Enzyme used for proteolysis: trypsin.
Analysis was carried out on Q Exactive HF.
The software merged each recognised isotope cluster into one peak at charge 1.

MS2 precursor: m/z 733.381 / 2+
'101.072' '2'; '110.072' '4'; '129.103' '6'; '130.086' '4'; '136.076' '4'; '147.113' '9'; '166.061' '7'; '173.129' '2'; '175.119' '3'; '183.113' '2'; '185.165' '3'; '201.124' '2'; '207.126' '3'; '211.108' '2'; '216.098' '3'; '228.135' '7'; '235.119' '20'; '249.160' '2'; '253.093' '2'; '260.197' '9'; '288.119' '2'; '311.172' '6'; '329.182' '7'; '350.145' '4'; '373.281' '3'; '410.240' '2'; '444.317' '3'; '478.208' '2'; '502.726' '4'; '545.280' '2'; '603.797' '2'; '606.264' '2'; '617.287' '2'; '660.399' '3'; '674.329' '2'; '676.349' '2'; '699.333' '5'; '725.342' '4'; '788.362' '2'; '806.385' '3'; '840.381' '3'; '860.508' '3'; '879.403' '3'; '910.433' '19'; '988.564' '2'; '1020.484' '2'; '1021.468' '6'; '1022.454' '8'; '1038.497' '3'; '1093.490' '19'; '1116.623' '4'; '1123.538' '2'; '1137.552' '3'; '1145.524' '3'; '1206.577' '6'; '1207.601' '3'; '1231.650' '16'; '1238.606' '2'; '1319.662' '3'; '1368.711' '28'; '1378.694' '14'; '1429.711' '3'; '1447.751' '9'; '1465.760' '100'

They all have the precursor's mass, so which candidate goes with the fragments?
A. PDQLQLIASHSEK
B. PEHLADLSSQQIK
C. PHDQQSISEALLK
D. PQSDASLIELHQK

C
The number of matched b and y ions is 3 for A, 6 for B, 20 for C and 4 for D.

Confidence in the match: confident, 99%
Peak assignments: 1465.76 precursor+; 1368.71 y12+; 235.12 b2+; 1093.49 b10+; 1231.65 y11+; 260.20 y2+; 147.11 y1+; 1022.45 b9+; 329.18 internal-QSI; 129.10 y1-H2O+; 311.17 internal-QSI-H2O; 1206.58 b11+; 110.07 Imm-H; 1116.62 y10+; 130.09 y1-NH3+; 502.73 b9-H2O++; 350.15 b3+; 444.32 y4+; 207.13 a2+; 216.10 internal-QS; 373.28 y3+; 1319.66 b12+; 806.39 b7+; 660.40 y6+; 860.51 y8+; 201.12 internal-SI; 173.13 internal-SI-CO; 183.11 internal-SI-H2O; 788.36 b7-H2O+; 606.26 b5+; 988.56 y9+; 478.21 b4+; 253.09 internal-HD; 101.07 Imm-Q; 288.12 internal-SEA; 603.80 b11++; 676.35 y12-NH3++